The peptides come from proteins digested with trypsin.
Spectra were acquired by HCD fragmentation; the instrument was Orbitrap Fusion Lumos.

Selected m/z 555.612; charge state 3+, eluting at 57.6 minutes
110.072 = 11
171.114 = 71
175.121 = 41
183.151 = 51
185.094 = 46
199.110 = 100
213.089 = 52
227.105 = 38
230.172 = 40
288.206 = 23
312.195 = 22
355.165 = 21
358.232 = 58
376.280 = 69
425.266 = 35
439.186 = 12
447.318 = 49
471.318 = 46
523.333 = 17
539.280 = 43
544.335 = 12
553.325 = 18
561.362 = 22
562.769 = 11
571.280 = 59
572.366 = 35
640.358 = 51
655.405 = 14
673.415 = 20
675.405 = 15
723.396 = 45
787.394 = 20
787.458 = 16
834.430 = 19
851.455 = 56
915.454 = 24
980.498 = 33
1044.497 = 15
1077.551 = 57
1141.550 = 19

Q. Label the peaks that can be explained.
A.
175.12 y1 +R
288.21 y2 +I
425.27 y3 +H
553.33 y4 +Q
640.36 y5 +S
787.39 y6 +M[+15.9949]
915.45 y7 +Q
1044.50 y8 +E
1141.55 y9 +P
571.28 y9 2+
199.11 b2 +TP
312.20 b3 +I
723.40 y6-CH4SO
851.46 y7-CH4SO
980.50 y8-CH4SO
1077.55 y9-CH4SO
539.28 y9-CH4SO 2+
562.77 y9-NH3 2+
171.11 a2
355.17 int PEQ
439.19 int PDPE
110.07 imm(H)

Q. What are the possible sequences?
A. TPIPDPEQM[+15.9949]SQHIR
How sure: confident, 99%

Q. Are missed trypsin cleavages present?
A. Zero missed sites.